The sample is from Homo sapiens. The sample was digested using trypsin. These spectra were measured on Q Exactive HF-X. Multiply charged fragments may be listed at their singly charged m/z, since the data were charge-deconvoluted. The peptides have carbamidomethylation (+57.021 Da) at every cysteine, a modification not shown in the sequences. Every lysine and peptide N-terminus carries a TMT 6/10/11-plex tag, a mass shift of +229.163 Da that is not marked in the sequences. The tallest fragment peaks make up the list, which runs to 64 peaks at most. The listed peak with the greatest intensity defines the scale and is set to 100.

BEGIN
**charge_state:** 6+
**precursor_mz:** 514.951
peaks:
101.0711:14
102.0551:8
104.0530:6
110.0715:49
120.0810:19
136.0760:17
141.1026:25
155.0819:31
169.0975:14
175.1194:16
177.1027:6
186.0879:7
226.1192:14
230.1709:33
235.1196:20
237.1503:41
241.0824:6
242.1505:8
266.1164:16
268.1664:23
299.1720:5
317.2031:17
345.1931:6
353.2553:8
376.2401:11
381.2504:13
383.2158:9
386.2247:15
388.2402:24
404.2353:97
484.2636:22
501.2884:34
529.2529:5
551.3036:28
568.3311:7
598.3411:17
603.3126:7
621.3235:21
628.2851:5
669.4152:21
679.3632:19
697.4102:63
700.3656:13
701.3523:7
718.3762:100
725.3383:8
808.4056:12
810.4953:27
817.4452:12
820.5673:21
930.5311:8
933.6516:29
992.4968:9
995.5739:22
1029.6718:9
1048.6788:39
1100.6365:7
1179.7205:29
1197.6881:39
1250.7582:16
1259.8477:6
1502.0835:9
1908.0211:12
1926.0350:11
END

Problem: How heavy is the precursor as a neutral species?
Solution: Applying (m/z − 1.00728) × 6 yields 3083.662 Da.

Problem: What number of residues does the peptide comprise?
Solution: Residues: 28.

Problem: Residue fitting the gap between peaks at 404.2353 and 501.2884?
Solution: The spacing comes out at 97.0531. That corresponds to proline (P), residue mass 97.0528.

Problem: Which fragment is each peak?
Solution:
* 175.1194 = y1 +R
* 383.2158 = y3 +HA
* 484.2636 = y4 +T
* 621.3235 = y5 +H
* 718.3762 = y6 +P
* 817.4452 = y7 +V
* 930.5311 = y8 +L
* 1100.6365 = y10 +GL
* 1197.6881 = y11 +P
* 317.2031 = b1 +S
* 404.2353 = b2 +S
* 501.2884 = b3 +P
* 598.3411 = b4 +P
* 697.4102 = b5 +V
* 810.4953 = b6 +L
* 995.5739 = b8 +QG
* 603.3126 = y5-H2O
* 700.3656 = y6-H2O
* 701.3523 = y6-NH3
* 386.2247 = b2-H2O
* 376.2401 = a2
* 669.4152 = a5
* 141.1026 = PA-CO internal
* 155.0819 = GP internal
* 169.0975 = PA internal
* 186.0879 = QG internal
* 226.1192 = GPA internal
* 235.1196 = HP internal
* 242.1505 = LQ internal
* 268.1664 = PGL internal
* 299.1720 = LQG internal
* 381.2504 = PGLL internal
* 101.0711 = imm(Q)
* 110.0715 = imm(H)
* 120.0810 = imm(F)
* 230.1709 = whole tag

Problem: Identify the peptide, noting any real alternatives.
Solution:
  SSPPVLQGPAPAGFSQHPGLLVPHTHAR: very high, 99%

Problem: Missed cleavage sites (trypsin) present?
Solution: Count: 0.

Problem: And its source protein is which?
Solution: Protein transport protein Sec16A (SEC16A, O15027), residues 73 to 100.

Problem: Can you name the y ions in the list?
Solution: y1, y3, y4, y5, y6, y7, y8, y10 and y11.